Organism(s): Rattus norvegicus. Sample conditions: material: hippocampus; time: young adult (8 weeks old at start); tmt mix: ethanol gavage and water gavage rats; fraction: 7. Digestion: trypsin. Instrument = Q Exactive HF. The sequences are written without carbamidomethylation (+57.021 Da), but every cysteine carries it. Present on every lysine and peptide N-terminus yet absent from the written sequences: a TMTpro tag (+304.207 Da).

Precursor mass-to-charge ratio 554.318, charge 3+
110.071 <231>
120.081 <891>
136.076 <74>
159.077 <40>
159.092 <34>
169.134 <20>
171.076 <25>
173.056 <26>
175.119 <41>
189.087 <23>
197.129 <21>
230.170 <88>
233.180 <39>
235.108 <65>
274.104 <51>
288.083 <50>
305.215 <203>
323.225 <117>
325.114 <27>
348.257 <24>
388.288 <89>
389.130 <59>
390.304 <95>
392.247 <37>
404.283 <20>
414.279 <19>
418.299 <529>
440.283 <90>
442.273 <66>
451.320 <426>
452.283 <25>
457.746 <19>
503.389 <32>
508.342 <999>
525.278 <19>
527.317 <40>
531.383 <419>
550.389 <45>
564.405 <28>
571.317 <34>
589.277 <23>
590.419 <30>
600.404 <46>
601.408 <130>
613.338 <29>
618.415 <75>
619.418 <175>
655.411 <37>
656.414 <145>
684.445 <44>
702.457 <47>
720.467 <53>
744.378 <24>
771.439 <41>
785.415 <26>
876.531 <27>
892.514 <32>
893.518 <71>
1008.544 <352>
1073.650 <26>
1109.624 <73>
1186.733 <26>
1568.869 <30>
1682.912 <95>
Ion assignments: y1 +K 451.32 | y2 +G 508.34 | y3 +F 655.41 | b1 +L 418.30 | b2 +L 531.38 | b3 +S 618.42 | b3-18 600.40 | a1 390.30 | a2 503.39 | a3 590.42 | int. TG 159.08 | int. ST-18 171.08 | int. GD 173.06 | int. ST 189.09 | int. TGD 274.10 | int. GDD 288.08 | int. TGDD 389.13 | immonium F 120.08 | cleaved tag 305.22
Likeliest peptide: LLSTGDDFGK - 99%
Bonds covered: 6 of 9 | Species: Rattus norvegicus | Observed mass: 1659.932 Da | Residues the ladder does not order: T4-D7